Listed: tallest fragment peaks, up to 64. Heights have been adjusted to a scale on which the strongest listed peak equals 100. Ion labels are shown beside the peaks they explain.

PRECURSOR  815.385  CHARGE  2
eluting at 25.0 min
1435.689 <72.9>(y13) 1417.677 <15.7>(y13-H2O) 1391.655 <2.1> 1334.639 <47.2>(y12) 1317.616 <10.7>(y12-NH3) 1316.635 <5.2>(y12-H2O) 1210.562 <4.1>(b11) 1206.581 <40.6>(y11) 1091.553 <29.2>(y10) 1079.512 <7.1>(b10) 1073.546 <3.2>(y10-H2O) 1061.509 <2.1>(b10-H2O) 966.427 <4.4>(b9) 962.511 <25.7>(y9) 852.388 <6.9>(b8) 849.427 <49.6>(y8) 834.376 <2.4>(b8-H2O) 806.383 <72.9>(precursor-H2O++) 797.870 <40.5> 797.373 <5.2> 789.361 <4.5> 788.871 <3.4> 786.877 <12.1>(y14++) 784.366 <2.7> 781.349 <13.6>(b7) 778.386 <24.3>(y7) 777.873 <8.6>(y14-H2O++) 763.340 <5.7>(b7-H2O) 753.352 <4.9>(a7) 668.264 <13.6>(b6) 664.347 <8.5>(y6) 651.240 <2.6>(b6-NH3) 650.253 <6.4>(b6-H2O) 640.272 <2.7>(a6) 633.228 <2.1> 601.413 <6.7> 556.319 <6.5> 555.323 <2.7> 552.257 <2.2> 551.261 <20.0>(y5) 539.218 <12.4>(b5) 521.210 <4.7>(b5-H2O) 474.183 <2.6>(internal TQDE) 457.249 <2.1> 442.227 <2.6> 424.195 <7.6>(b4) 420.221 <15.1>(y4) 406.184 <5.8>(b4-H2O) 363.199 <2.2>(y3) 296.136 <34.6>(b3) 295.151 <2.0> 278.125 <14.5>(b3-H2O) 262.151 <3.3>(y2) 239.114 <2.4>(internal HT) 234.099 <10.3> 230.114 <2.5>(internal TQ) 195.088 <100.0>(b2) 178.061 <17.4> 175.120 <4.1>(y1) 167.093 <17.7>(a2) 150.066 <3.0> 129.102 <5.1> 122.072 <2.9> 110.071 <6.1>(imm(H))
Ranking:
* GHTQDEIANIMGTSR [99%]
Modifications: none
Elemental formula: C65H108N22O25S
Share of listed intensity explained: 86%
Source protein: Putative transcriptional regulatory protein MMP0086 (MMP0086, Q6M132)
Residues: 19-33
Protein's organism: Methanococcus maripaludis
Observed mass: 1628.755 Da
Residues whose order the peaks leave open: none

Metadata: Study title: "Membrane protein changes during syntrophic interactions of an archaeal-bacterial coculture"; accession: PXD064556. Species in the dataset: Nitratidesulfovibrio vulgaris str. Hildenborough and Methanococcus maripaludis S2. Proteolysis: trypsin. Run on Orbitrap Exploris 480, fragmented with HCD.